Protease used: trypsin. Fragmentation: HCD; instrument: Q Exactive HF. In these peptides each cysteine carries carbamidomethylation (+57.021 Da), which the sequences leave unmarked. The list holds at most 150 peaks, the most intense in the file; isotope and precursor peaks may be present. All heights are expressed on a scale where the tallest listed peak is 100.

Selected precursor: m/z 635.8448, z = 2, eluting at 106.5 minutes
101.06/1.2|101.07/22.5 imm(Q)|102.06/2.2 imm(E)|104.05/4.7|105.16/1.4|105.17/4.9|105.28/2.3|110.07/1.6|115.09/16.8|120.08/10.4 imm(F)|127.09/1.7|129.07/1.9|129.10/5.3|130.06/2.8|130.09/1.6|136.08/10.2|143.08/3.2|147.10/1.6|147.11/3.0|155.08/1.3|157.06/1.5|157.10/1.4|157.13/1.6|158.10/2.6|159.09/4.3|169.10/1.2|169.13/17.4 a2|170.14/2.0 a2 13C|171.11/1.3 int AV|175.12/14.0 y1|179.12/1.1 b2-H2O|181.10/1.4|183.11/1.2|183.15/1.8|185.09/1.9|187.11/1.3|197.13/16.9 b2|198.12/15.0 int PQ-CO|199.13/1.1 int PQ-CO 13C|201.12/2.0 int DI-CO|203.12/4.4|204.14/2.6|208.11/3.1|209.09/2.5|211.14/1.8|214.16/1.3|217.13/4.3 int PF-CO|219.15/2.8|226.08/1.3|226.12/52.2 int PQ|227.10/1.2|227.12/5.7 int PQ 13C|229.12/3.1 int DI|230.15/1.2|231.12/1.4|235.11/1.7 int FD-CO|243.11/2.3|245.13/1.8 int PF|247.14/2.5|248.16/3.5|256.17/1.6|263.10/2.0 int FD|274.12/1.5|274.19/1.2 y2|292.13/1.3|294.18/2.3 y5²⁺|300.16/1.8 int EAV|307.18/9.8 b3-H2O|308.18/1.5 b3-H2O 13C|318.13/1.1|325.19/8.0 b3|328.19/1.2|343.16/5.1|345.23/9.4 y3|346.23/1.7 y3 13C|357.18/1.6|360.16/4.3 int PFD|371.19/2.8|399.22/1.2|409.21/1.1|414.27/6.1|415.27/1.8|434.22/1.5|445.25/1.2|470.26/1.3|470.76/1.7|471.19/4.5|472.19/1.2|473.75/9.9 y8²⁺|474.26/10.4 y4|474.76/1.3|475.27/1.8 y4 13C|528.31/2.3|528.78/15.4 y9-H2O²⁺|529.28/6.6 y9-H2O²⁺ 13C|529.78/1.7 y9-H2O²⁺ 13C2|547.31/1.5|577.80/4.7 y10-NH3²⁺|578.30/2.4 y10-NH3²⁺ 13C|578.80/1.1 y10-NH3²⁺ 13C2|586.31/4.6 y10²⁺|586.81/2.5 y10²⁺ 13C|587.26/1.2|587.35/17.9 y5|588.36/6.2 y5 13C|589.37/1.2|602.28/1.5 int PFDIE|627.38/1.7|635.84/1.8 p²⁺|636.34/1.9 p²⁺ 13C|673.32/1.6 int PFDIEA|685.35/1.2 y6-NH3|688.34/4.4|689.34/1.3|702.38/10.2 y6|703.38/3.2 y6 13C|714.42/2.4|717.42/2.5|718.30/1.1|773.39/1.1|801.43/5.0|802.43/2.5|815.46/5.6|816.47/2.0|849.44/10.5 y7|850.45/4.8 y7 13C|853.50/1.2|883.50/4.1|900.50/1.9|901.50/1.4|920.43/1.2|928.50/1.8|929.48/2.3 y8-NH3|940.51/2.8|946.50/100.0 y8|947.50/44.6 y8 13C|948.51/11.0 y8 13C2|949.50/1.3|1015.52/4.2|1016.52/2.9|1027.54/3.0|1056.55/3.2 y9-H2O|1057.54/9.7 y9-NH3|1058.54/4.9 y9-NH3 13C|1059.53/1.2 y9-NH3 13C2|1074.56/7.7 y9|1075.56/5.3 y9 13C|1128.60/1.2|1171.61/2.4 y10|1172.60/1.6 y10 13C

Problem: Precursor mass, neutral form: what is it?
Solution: It is 1269.675 Da, since (m/z − 1.00728) × 2 gives that value.

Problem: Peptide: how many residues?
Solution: Residues: 11.

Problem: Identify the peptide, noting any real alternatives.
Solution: VPQPFDIEAVR
How sure: 0.99
Apparently also in the isolation window: AAIDVICNPLGK (2+), giving b2 (143.08), y1 (147.11), y2 (204.14), b3 (256.17), b4 (371.19), y4 (414.27), b5 (470.26), y5 (528.31), y6 (688.34), y7 (801.43), y8 (900.50), y9 (1015.52)